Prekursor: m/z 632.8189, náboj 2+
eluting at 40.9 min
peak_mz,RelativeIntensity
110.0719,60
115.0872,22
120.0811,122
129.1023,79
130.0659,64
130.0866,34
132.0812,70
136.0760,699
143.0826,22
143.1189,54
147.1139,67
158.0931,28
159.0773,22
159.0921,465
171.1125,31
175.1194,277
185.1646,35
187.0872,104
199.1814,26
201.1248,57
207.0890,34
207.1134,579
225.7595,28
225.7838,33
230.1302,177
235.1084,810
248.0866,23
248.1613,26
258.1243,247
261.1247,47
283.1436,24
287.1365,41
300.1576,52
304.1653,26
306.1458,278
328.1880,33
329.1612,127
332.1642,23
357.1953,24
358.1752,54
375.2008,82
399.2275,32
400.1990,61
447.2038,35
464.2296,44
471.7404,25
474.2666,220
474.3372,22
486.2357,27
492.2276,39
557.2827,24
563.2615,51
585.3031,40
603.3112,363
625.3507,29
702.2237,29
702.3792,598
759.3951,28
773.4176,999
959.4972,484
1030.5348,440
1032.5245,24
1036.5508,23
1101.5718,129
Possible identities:
- YAAWAVEVAER	0.99
Modifications: none
Elemental formula: C58H85N15O17
Theoretical neutral mass: 1263.6248 Da
Mass error: -1.2 ppm
Share of listed intensity explained: 87%
Backbone bonds with an ion: 10 of 10
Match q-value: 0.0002
Precursor neutral mass: 1263.623 Da
What each peak is:
115.0872  internal-AA-CO
136.0760  immonium Y
143.0826  internal-AA
143.1189  internal-AV-CO
158.0931  y1-NH3
159.0921  immonium W
171.1125  internal-AV
175.1194  y1
207.1134  a2
230.1302  internal-AW-CO
235.1084  b2
258.1243  internal-AW
287.1365  y2-NH3
300.1576  internal-AVE
304.1653  y2
306.1458  b3
328.1880  internal-VEV
329.1612  internal-AAW
357.1953  internal-WAV
358.1752  y3-NH3
375.2008  y3
399.2275  internal-AVEV
400.1990  internal-AAWA
464.2296  a4
471.7404  y8-NH3^2
474.2666  y4
486.2357  internal-WAVE
492.2276  b4
563.2615  b5
585.3031  y5-H2O
603.3112  y5
702.3792  y6
773.4176  y7
959.4972  y8
1030.5348  y9
1101.5718  y10

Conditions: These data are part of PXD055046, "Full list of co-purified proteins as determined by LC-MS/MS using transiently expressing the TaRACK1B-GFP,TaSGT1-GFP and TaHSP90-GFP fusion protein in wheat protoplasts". This one is from Triticum aestivum. GFP-tagged wheat proteins TaRACK1B, TaSGT1 and TaHSP90 were transiently expressed in wheat protoplasts and immunoprecipitated to identify their co-purifying interacting proteins by LC-MS/MS. Each run holds the pull-down of one bait protein. Sample details: material: protoplasts; genotype: transient expression of TaSGT1-GFP; treatment: bait TaSGT1-GFP; time: 16 h after transfection; extract: immunoprecipitation eluate. Cleaved with trypsin. These are HCD spectra.